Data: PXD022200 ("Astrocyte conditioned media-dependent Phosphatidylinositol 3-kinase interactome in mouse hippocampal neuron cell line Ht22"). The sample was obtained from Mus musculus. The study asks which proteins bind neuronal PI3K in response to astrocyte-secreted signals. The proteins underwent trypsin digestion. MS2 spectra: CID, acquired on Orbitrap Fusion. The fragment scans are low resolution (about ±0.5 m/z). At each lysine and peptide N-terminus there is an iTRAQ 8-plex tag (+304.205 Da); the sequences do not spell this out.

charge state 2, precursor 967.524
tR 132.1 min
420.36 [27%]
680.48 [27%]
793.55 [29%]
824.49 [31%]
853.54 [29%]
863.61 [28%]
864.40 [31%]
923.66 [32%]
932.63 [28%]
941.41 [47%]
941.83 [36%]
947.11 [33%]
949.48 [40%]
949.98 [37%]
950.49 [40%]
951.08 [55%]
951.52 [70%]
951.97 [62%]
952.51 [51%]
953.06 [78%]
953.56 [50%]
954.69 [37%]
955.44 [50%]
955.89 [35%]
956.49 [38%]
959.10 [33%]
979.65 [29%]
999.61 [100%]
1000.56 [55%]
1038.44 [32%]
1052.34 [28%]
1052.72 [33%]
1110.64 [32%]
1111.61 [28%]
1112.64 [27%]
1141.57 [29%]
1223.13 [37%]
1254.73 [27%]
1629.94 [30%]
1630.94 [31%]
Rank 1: DQYLMWLTQK
Estimated confidence: strong, 90%
Formula: C75[13C]14H140N20[15N]2O23S; Calculated monoisotopic mass: 1933.0593 Da; Matched intensity: 20%; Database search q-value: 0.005; Source protein: Phosphatidylinositol 3-kinase regulatory subunit alpha (Pik3r1, P26450); Measured neutral mass: 1933.033 Da
Ion assignments:
420.36 [27%] b1
680.48 [27%] y3
793.55 [29%] y4
824.49 [31%] b4
853.54 [29%] unassigned
863.61 [28%] unassigned
864.40 [31%] unassigned
923.66 [32%] unassigned
932.63 [28%] unassigned
941.41 [47%] unassigned
941.83 [36%] unassigned
947.11 [33%] unassigned
949.48 [40%] unassigned
949.98 [37%] unassigned
950.49 [40%] unassigned
951.08 [55%] unassigned
951.52 [70%] unassigned
951.97 [62%] unassigned
952.51 [51%] unassigned
953.06 [78%] unassigned
953.56 [50%] unassigned
954.69 [37%] unassigned
955.44 [50%] b5
955.89 [35%] unassigned
956.49 [38%] unassigned
959.10 [33%] unassigned
979.65 [29%] y5
999.61 [100%] unassigned
1000.56 [55%] unassigned
1038.44 [32%] unassigned
1052.34 [28%] unassigned
1052.72 [33%] unassigned
1110.64 [32%] y6
1111.61 [28%] y6 iso1
1112.64 [27%] unassigned
1141.57 [29%] b6
1223.13 [37%] unassigned
1254.73 [27%] b7
1629.94 [30%] unassigned
1630.94 [31%] unassigned